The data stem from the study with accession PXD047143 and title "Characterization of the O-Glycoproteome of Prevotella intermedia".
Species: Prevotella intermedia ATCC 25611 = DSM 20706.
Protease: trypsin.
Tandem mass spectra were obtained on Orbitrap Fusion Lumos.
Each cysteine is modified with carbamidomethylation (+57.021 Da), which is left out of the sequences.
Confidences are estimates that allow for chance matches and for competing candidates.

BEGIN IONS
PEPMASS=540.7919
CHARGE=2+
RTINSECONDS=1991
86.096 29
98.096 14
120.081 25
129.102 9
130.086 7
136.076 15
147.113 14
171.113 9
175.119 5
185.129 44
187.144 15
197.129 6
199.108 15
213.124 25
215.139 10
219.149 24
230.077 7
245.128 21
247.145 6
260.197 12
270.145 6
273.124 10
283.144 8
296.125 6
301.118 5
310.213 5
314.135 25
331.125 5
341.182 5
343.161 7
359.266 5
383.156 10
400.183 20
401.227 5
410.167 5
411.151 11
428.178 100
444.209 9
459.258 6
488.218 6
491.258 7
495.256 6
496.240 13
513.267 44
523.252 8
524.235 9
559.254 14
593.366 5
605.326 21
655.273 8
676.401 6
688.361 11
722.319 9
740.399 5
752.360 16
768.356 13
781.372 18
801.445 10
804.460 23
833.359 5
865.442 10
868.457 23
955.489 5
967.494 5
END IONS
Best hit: [+26.0157]-VSGAM[+15.9949]AYVLK
Posterior probability: 0.85
Modified residues: an acetaldehyde adduct on the N-terminus and oxidation on M5
Error: +0.7 ppm
Backbone bonds with an ion: 9 of 9
Matched peaks: a2 = 185.13, immonium L/I = 86.10, b2 = 213.12, y8 = 868.46, y8-CH4SO = 804.46, immonium Y = 136.08, y1 = 147.11, a1 = 98.10, b6 = 559.25, y2 = 260.20, b7 = 722.32, y1-H2O = 129.10, y1-NH3 = 130.09, b6-CH4SO = 495.26, b5 = 488.22, b3 = 270.15, y6-CH4SO = 676.40, y6 = 740.40, b4 = 341.18, y5 = 593.37, y9 = 955.49, y3 = 359.27